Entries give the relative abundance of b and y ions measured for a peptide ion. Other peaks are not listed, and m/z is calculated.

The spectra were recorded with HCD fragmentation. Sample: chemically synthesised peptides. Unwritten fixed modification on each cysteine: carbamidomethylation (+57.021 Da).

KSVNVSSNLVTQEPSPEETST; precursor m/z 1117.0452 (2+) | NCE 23
847.368	100 "y_8"
1028.573	80 "b_10"
663.283	44 "y_6"
976.411	40 "y_9"
1386.722	35 "b_13"
1205.517	32 "y_11"
1014.000	26 "b_19++"
1257.680	24 "b_12"
528.314	20 "b_5"
1057.516	18 "b_20++"
929.505	17 "b_9"
963.476	16 "b_18++"
1129.621	15 "b_11"
1104.469	13 "y_10"
615.346	6 "b_6"
898.955	6 "b_17++"
1304.585	6 "y_12"
315.203	5 "b_3"
437.188	5 "y_4"
702.378	5 "b_7"
816.421	5 "b_8"
1570.807	5 "b_15"
750.315	4 "y_7"
429.246	3 "b_4"

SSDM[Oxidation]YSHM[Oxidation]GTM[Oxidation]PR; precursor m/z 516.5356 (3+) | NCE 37
577.276	100 "y_5"
175.071	76 "b_2"
724.312	53 "y_6"
431.189	49 "y_7++"
272.172	47 "y_2"
556.237	46 "y_9++"
474.705	45 "y_8++"
290.098	21 "b_3"
419.207	21 "y_3"
175.119	17 "y_1"
629.754	17 "y_10++"
861.371	17 "y_7"
520.255	16 "y_4"
687.268	16 "y_11++"
948.403	16 "y_8"
362.659	3 "y_6++"
730.784	3 "y_12++"

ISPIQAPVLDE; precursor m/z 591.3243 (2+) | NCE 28
263.087	100 "y_2"
572.293	63 "y_5"
610.356	52 "b_6"
148.060	48 "y_1"
643.330	45 "y_6"
806.477	30 "b_8"
376.171	29 "y_3"
539.319	23 "b_5"
919.561	17 "b_9"
201.123	10 "b_2"
411.260	10 "b_4"
298.176	8 "b_3"
771.388	6 "y_7"
1034.588	6 "b_10"
707.409	5 "b_7"
475.240	3 "y_4"
981.525	3 "y_9"

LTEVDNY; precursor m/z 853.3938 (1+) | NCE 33
344.182	100 "b_3"
215.139	46 "b_2"
558.277	27 "b_5"
296.124	24 "y_2"
411.151	20 "y_3"

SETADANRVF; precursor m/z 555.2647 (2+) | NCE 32
721.363	100 "y_6"
893.448	86 "y_8"
217.082	75 "b_2"
792.400	65 "y_7"
606.336	56 "y_5"
535.299	22 "y_4"
318.130	19 "b_3"
166.086	12 "y_1"
845.375	9 "b_8"
421.256	6 "y_3"
265.155	3 "y_2"
944.443	3 "b_9"
423.191	2 "b_8++"
447.227	2 "y_8++"
504.194	2 "b_5"
389.167	1 "b_4"

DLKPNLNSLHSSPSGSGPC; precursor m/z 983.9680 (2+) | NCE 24
1610.723	100 "y_16"
926.455	77 "y_18++"
661.261	71 "y_7"
869.912	51 "y_17++"
276.101	50 "y_2"
805.865	48 "y_16++"
972.384	38 "y_10"
1306.675	35 "b_12"
333.123	32 "y_3"
748.293	28 "y_8"
835.325	25 "y_9"
1132.611	23 "b_10"
995.552	17 "b_9"
846.421	15 "b_17++"
894.947	15 "b_18++"
357.213	14 "b_3"
477.176	14 "y_5"
817.910	14 "b_16++"
1219.643	14 "b_11"
1286.543	12 "y_13"
1634.813	12 "b_16"
1691.835	12 "b_17"
420.155	11 "y_4"
681.393	9 "b_6"
1172.500	9 "y_12"
795.436	6 "b_7"
1399.627	6 "y_14"
1490.760	6 "b_14"
564.208	5 "y_6"
882.468	5 "b_8"
1085.468	5 "y_11"
1513.670	5 "y_15"
1547.781	5 "b_15"
568.309	4 "b_5"
229.118	3 "b_2"
454.266	3 "b_4"
774.394	3 "b_15++"

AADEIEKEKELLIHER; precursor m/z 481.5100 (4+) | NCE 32
594.320	100 "y_14+++"
554.305	97 "y_4"
441.220	96 "y_3"
617.999	57 "y_15+++"
667.389	56 "y_5"
712.399	52 "y_11++"
143.081	51 "b_2"
647.878	40 "y_10++"
768.941	35 "y_12++"
512.963	30 "y_12+++"
555.977	25 "y_13+++"
221.114	24 "y_3++"
780.473	24 "y_6"
175.119	21 "y_1"
304.162	20 "y_2"
277.656	18 "y_4++"
909.515	15 "y_7"
583.830	14 "y_9++"
390.740	13 "y_6++"
258.108	12 "b_3"
833.462	12 "y_13++"
334.198	11 "y_5++"
519.309	11 "y_8++"
432.254	7 "y_10+++"
1037.610	7 "y_8"
455.261	6 "y_7++"
475.268	6 "y_11+++"
890.976	6 "y_14++"
1166.653	6 "y_9"
387.151	3 "b_4"
628.822	1 "b_11++"

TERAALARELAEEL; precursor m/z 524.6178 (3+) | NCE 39
132.102	100 "y_1"
642.357	70 "b_6"
656.354	53 "b_12++"
591.833	34 "b_11++"
499.773	29 "b_9++"
556.315	22 "b_10++"
435.251	15 "b_8++"
720.876	15 "b_13++"
231.098	14 "b_2"
387.199	10 "b_3"
529.273	4 "b_5"
713.394	4 "b_7"
261.145	2 "y_2"
458.236	2 "b_4"
357.201	1 "b_7++"

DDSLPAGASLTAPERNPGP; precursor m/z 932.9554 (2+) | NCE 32
766.384	100 "y_7"
318.093	58 "b_3"
938.469	46 "y_9"
270.145	40 "y_3"
837.421	40 "y_8"
717.870	38 "y_15++"
1138.585	31 "y_11"
231.061	26 "b_2"
384.188	18 "y_4"
1051.553	17 "y_10"
1266.644	17 "y_13"
1434.734	16 "y_15"
540.289	13 "y_5"
669.331	12 "y_6"
173.092	10 "y_2"
116.071	8 "y_1"
1209.622	8 "y_12"
1337.681	7 "y_14"
431.177	5 "b_4"
727.326	4 "b_8"
528.230	3 "b_5"
656.289	2 "b_7"
774.412	2 "y_16++"
814.358	2 "b_9"